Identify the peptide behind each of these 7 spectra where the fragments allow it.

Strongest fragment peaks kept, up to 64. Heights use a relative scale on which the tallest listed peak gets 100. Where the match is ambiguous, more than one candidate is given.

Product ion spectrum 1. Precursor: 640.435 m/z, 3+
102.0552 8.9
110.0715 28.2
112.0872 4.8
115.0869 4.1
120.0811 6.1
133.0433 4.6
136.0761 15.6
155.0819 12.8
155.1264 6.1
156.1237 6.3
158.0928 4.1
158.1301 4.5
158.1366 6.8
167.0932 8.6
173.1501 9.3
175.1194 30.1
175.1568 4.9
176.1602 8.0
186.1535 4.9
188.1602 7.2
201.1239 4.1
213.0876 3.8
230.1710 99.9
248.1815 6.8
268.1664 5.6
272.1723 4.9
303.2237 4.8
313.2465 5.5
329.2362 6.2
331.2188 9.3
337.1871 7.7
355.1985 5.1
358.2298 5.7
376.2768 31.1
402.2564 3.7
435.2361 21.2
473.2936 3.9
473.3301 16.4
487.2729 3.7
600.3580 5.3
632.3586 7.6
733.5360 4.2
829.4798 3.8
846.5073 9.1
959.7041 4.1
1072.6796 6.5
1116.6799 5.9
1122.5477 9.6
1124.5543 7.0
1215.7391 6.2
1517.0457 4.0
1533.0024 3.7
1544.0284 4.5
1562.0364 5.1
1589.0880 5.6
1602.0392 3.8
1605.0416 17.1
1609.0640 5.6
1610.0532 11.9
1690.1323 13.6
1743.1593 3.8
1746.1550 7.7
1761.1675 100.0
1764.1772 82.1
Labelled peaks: 376.2768 y1 +K[+229.1629]; 733.5360 y2 +K[+229.1629]; 959.7041 y4 +LL; 1517.0457 y7 +AK[+229.1629]E; 331.2188 b1 +[+229.1629]-T; 402.2564 b2 +A; 473.2936 b3 +A; 1072.6796 b6 +K[+229.1629]EL; 303.2237 a1; 102.0552 immonium E; 230.1710 cleaved tag
First choice: [+229.1629]-TAAK[+229.1629]ELLK[+229.1629]K[+229.1629] via the M+1 peak
Reliability: fairly confident
Protein's organism: Homo sapiens
Residues whose order the peaks leave open: K4-E5

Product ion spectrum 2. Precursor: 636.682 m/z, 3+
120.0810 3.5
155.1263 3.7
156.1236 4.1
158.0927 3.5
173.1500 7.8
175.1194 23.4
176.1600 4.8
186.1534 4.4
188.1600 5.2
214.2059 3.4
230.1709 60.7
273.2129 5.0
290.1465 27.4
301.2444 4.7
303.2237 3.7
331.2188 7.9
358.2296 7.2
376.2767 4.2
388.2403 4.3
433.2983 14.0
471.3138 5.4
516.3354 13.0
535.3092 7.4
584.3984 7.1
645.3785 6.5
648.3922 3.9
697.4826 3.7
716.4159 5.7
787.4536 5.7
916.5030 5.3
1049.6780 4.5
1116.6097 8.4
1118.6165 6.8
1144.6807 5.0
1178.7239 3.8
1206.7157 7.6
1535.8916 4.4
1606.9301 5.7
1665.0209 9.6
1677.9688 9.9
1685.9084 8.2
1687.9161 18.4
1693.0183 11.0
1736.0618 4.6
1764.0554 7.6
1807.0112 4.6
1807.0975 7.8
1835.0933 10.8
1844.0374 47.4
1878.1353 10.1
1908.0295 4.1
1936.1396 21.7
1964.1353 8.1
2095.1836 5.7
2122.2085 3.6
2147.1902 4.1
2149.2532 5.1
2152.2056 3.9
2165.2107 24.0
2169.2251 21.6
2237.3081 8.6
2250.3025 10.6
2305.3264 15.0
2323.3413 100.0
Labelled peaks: 175.1194 y1 +R; 388.2403 b2 +[+229.1629]-SA; 535.3092 b3 +F; 648.3922 b4 +L; 158.0927 y1-NH3; 120.0810 immonium F; 230.1709 cleaved tag
First choice: [+229.1629]-SAFLC[+57.0215]GVM[+15.9949]K[+229.1629]TYR via the M+1 peak
Reliability: tentative

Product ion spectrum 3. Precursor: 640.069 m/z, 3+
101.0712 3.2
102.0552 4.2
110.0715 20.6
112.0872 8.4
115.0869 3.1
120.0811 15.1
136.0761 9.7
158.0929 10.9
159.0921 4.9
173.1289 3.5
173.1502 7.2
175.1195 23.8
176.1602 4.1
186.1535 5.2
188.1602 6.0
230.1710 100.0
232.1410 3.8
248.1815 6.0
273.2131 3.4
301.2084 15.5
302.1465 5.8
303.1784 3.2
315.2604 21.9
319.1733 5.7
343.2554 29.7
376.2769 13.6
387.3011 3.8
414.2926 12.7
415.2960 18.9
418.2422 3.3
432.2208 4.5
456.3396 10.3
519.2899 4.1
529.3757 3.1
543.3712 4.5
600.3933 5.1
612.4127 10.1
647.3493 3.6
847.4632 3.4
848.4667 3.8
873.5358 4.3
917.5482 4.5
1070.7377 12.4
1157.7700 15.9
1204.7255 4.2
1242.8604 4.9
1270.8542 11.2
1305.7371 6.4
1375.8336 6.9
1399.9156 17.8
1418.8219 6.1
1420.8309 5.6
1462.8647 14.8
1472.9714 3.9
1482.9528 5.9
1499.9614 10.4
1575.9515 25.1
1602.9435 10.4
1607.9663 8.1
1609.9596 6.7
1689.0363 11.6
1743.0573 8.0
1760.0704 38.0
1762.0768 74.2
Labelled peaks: 175.1195 y1 +R; 232.1410 y2 +G; 319.1733 y3 +S; 418.2422 y4 +V; 519.2899 y5 +T; 647.3493 y6 +Q; 847.4632 y8 +SL; 1204.7255 y9 +K[+229.1629]; 343.2554 b1 +[+229.1629]-I; 456.3396 b2 +L; 543.3712 b3 +S; 600.3933 b4 +G; 1070.7377 b6 +LK[+229.1629]; 1157.7700 b7 +S; 1270.8542 b8 +L; 1499.9614 b10 +QT; 158.0929 y1-NH3; 302.1465 y3-NH3; 315.2604 a1; 1242.8604 a8; 101.0712 immonium Q; 112.0872 immonium R-NH3; 230.1710 cleaved tag; 848.4667 y8 iso1
First choice: [+229.1629]-ILSGLK[+229.1629]SLQTVSGR via the M+1 peak
Reliability: confident
Protein's organism: Homo sapiens
Residues whose order the peaks leave open: none

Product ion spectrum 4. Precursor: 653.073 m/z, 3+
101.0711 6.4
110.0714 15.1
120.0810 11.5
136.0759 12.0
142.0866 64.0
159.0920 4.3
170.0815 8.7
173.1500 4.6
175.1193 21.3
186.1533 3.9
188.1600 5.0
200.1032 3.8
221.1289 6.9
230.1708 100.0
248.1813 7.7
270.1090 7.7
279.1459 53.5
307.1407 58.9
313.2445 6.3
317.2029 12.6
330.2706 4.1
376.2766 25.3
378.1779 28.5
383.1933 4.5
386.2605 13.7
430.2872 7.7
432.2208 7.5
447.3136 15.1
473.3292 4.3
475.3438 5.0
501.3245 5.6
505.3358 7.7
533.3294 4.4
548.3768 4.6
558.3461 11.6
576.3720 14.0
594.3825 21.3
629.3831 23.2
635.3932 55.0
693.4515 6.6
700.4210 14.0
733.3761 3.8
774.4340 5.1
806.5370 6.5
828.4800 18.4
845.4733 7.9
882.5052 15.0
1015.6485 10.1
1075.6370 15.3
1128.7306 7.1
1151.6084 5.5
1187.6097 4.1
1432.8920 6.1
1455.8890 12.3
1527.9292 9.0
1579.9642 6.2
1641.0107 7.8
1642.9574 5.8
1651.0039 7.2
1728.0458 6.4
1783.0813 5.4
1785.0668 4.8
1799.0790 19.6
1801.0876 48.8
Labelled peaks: 175.1193 y1 +R; 432.2208 y4 +GAE; 1015.6485 y7 +LLK[+229.1629]; 1128.7306 y8 +I; 1455.8890 y12; 317.2029 b1 +[+229.1629]-S; 430.2872 b2 +L; 501.3245 b3 +A; 558.3461 b4 +G; 629.3831 b5 +A; 700.4210 b6 +A; 828.4800 b7 +Q; 473.3292 a3; 101.0711 immonium Q; 230.1708 cleaved tag
First choice: [+229.1629]-SLAGAAQILLK[+229.1629]GAER via the M+1 peak
Reliability: confident
Protein's organism: Homo sapiens
Residues whose order the peaks leave open: L9-K11, G12-E14

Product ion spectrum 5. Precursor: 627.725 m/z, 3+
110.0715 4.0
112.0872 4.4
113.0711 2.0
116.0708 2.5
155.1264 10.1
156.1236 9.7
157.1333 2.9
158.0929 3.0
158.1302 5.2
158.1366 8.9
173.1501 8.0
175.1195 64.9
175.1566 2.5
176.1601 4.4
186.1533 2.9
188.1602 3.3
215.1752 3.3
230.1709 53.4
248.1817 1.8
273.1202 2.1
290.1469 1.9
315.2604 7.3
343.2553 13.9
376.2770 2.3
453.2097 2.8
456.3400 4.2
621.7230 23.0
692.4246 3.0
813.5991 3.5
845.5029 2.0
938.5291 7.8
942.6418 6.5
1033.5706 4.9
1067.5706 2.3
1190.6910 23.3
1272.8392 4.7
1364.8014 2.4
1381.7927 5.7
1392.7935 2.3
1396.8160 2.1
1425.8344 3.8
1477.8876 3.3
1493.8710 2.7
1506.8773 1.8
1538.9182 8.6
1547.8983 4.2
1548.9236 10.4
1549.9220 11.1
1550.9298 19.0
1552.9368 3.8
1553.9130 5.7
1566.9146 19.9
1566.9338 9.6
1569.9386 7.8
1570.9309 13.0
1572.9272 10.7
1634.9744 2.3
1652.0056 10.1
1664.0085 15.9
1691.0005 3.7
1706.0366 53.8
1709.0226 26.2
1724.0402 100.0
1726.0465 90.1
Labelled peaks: 175.1195 y1 +R; 290.1469 y2 +D; 453.2097 y3 +Y; 938.5291 y5 +QK[+229.1629]; 1067.5706 y6 +E; 343.2553 b1 +[+229.1629]-L; 456.3400 b2 +L; 813.5991 b3 +K[+229.1629]; 942.6418 b4 +E; 1706.0366 b8; 158.0929 y1-NH3; 273.1202 y2-NH3; 315.2604 a1; 621.7230 p-NH3^3; 112.0872 immonium R-NH3; 230.1709 cleaved tag
First choice: [+229.1629]-LLK[+229.1629]EQK[+229.1629]YDR via the M+1 peak
Reliability: confident
Protein's organism: Homo sapiens
Residues whose order the peaks leave open: Q5-K6

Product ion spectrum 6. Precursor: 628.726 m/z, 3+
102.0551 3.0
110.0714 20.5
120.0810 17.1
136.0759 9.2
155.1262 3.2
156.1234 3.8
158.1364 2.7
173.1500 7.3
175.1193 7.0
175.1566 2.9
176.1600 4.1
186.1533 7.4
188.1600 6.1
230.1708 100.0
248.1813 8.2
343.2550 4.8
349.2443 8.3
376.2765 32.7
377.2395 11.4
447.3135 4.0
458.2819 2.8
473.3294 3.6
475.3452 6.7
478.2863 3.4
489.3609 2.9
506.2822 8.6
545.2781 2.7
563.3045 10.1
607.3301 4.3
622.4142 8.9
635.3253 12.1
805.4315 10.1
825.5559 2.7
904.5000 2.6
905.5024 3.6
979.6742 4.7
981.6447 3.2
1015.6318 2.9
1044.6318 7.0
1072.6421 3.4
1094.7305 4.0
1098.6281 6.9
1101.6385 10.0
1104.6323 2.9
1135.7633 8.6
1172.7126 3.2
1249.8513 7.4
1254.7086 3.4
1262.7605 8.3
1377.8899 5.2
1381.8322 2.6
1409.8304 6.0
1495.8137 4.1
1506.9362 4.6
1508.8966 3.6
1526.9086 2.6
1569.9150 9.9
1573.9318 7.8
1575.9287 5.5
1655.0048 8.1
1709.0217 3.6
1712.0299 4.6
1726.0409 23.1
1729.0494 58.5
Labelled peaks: 376.2765 y1 +K[+229.1629]; 475.3452 y2 +V; 622.4142 y3 +F; 979.6742 y4 +K[+229.1629]; 1135.7633 y6 +GV; 1377.8899 y8 +EL; 1506.9362 y9 +E; 377.2395 b1 +[+229.1629]-F; 506.2822 b2 +E; 635.3253 b3 +E; 805.4315 b5 +LG; 904.5000 b6 +V; 349.2443 a1; 478.2863 a2; 607.3301 a3; 102.0551 immonium E; 120.0810 immonium F; 230.1708 cleaved tag; 905.5024 b6 iso1
First choice: [+229.1629]-FEELGVK[+229.1629]FVK[+229.1629] via the M+1 peak
Reliability: confident
Protein's organism: Homo sapiens
Residues whose order the peaks leave open: none

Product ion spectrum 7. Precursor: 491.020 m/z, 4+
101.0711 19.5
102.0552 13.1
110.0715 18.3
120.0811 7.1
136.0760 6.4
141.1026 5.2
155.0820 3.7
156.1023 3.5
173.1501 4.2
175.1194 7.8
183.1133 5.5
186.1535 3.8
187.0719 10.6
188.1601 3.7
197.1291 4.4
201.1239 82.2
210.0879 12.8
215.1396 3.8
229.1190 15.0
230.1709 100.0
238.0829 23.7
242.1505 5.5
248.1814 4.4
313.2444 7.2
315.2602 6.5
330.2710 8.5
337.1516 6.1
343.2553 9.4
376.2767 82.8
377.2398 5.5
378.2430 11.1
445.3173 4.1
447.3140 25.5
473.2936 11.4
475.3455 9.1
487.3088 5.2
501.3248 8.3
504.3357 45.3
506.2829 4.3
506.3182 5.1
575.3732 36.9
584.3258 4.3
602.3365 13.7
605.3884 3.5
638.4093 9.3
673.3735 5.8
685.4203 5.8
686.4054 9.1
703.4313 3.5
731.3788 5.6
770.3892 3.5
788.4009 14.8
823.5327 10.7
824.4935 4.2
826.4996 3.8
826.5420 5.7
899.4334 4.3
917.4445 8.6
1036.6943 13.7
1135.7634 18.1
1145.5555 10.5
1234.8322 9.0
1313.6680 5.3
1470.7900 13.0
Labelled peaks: 376.2767 y1 +K[+229.1629]; 447.3140 y2 +A; 504.3357 y3 +G; 575.3732 y4 +A; 703.4313 y5 +Q; 229.1190 b2 +DL; 1145.5555 b8; 487.3088 y3-NH3; 686.4054 y5-NH3; 201.1239 a2; 584.3258 EDK[+229.1629]-H2O internal; 602.3365 EDK[+229.1629] internal; 673.3735 K[+229.1629]EGE internal; 731.3788 EDK[+229.1629]E internal; 101.0711 immonium Q; 102.0552 immonium E; 230.1709 cleaved tag
First choice: DLEDK[+229.1629]EGEIQAGAK[+229.1629]
Reliability: confident
Protein's organism: Homo sapiens
Residues whose order the peaks leave open: D1-L2, E3-E8

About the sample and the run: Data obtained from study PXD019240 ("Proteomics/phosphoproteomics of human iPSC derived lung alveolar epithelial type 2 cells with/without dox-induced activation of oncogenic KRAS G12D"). Sample species: Homo sapiens. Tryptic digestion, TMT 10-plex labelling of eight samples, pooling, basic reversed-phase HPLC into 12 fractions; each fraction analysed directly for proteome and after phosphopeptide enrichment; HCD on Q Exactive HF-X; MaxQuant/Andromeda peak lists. Protease used: trypsin. Data were collected on Q Exactive HF-X. Note that fragments of known charge are reported as if singly charged.